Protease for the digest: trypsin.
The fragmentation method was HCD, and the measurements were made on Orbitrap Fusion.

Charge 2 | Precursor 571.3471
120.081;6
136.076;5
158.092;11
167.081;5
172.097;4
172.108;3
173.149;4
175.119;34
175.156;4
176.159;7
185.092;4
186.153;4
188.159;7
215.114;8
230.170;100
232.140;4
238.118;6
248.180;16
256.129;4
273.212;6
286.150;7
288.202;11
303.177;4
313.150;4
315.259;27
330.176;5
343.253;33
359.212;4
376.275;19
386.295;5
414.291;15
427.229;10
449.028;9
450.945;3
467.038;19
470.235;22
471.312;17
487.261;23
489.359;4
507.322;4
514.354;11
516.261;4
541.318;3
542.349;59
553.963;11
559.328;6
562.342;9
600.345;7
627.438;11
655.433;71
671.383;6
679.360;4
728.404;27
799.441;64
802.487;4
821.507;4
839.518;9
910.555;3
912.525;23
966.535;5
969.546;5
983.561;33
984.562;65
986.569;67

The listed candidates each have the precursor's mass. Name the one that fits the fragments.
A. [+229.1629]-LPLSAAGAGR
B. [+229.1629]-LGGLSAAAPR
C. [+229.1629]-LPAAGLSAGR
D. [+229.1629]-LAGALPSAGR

Answer: D
Per candidate, the matched b and y ions number 7 for A, 3 for B, 7 for C and 15 for D.

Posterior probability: 0.99
Annotated peaks:
230.170: whole tag
655.433: b5
799.441: y9
542.349: b4
175.119: y1
343.253: b1
315.259: a1
728.404: y8
487.261: y5
470.235: y5-17
471.312: b3
414.291: b2
158.092: y1-17
627.438: a5
514.354: a4
562.342: precursor-18^2
839.518: b7
215.114: y2-17
286.150: y3-17
600.345: y6
671.383: y7
238.118: PSA-18 internal
167.081: PS-18 internal
386.295: a2
256.129: PSA internal
313.150: PSAG internal
232.140: y2
303.177: y3
821.507: b7-18
185.092: PS internal
910.555: b8